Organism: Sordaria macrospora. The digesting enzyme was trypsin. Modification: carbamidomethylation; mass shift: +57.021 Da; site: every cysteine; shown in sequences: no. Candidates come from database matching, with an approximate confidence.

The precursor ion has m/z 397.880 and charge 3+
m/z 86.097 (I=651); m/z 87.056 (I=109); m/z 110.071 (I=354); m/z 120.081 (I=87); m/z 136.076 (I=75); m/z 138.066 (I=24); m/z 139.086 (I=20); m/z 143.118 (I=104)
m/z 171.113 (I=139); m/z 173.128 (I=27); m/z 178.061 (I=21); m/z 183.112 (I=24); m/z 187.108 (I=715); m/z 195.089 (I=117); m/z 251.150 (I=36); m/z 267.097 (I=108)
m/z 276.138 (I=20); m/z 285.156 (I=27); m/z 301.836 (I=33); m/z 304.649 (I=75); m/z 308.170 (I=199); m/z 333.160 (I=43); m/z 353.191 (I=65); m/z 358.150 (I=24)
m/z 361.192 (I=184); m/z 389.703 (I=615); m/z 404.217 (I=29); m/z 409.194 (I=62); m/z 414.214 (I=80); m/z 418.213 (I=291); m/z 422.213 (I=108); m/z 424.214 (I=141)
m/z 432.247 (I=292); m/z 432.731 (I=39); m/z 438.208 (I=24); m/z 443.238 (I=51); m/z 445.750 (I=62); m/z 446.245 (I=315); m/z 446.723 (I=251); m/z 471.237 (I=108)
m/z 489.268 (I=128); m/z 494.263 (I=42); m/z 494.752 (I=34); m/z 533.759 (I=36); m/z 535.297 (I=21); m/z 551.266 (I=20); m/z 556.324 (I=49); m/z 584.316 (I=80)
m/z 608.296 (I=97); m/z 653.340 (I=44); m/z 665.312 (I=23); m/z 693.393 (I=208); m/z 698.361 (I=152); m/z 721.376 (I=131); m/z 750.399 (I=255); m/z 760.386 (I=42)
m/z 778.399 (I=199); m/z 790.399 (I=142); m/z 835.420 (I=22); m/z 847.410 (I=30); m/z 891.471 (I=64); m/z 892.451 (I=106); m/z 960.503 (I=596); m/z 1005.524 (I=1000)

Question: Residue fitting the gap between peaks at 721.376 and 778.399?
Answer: Here the gap is 57.023, a match for glycine (G) with its residue mass of 57.021.

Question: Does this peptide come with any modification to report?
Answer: No modification to report.

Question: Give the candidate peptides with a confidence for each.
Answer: IGHYLHGLNPA
Est. probability: 99%

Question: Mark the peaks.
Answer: imm(L/I) 86.097 | imm(N) 87.056 | imm(H) 110.071 | imm(Y) 136.076 | a2 143.118 | b2 171.113 | y2 187.108 | internal GH 195.089 | internal LH 251.150 | internal GLN 285.156 | b3 308.170 | internal GHY 358.150 | b6 2+ 361.192 | b7 2+ 389.703 | internal HYL 414.214 | internal HGLN 422.213 | a4 443.238 | b8 2+ 446.245 | b4 471.237 | b9-H2O 2+ 494.263 | b9-NH3 2+ 494.752 | a5 556.324 | b5 584.316 | b6 721.376 | a7 750.399 | b7-H2O 760.386 | b7 778.399 | b9 1005.524

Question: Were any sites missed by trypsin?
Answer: Count: 0.

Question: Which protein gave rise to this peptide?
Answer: Phytanoyl-CoA dioxygenase (SMACR_04372, A0A8S8ZDE0), residues 108 to 118.

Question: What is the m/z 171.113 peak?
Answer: The m/z 171.113 peak is b2, meaning the first 2 residues (IG), charge 1+.